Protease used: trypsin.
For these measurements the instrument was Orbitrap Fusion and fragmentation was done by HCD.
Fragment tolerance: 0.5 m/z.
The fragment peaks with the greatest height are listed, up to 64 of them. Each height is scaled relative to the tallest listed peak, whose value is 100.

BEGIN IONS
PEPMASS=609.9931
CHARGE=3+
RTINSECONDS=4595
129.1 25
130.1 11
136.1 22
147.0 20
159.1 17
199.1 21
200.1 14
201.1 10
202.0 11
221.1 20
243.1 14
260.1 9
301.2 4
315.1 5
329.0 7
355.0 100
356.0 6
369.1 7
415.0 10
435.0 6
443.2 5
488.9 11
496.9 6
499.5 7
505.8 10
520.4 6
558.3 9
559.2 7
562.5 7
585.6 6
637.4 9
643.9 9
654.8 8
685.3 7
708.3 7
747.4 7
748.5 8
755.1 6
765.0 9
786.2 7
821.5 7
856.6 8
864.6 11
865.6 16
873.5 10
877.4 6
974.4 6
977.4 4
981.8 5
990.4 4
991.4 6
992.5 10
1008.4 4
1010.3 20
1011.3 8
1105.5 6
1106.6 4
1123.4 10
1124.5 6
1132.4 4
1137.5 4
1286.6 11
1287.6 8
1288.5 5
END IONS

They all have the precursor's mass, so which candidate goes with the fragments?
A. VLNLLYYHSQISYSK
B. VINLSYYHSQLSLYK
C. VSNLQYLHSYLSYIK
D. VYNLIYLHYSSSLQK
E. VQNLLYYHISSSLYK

C
Looking at matched b and y ions, we get 4 for A, 3 for B, 14 for C, 3 for D and 2 for E.

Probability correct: 99%
Ion assignments: y1-H2O at 129.1, imm Y at 136.1, y1 at 147.0, a2 at 159.1, y2-NH3 at 243.1, y2 at 260.1, b3 at 301.2, y8++ at 505.8, y9++ at 562.5, y10++ at 643.9, y6 at 786.2, y13++ at 821.5, y7 at 873.5, y8 at 1010.3, y8 isotope at 1011.3, y9-H2O at 1105.5, y9-H2O isotope at 1106.6, y9 at 1123.4, y9 isotope at 1124.5, y10 at 1286.6, y10 isotope at 1287.6